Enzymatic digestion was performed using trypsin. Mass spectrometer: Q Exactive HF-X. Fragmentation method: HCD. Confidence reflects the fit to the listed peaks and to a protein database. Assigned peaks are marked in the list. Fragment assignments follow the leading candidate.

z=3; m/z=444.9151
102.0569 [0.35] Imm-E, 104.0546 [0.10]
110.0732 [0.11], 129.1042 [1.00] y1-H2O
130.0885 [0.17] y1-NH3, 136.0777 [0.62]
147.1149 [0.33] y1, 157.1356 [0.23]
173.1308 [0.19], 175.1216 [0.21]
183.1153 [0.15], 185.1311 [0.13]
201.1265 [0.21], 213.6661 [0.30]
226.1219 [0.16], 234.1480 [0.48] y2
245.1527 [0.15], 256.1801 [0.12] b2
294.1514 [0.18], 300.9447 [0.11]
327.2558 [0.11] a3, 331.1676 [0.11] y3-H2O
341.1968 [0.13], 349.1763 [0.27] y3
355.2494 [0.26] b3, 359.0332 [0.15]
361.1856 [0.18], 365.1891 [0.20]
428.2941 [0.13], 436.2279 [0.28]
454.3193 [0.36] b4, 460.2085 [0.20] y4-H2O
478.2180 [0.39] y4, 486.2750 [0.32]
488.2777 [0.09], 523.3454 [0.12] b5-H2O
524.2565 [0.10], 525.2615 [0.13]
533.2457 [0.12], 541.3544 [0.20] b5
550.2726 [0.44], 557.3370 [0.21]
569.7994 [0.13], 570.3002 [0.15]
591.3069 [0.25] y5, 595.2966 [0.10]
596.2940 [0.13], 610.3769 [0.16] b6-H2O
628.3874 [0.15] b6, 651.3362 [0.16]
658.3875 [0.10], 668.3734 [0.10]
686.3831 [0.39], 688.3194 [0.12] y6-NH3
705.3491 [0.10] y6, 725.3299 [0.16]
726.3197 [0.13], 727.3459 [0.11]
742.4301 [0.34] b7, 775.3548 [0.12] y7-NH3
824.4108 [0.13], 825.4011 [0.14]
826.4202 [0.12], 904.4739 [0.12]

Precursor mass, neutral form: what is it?
1331.723 Da, from (m/z − 1.00728) × 3.

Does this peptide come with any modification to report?
No, none.

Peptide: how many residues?
The peptide has 12 residues.

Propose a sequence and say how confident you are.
{"VRVVSSNLEDSK": 0.99}
Probably mixed in: KVTVEEVNAAM(ox)K (3+, m/z 445.58): y2 294.1514, y3 365.1891, b4 428.2941, y4 436.2279, y5 550.2726, b5 557.3370, b6 686.3831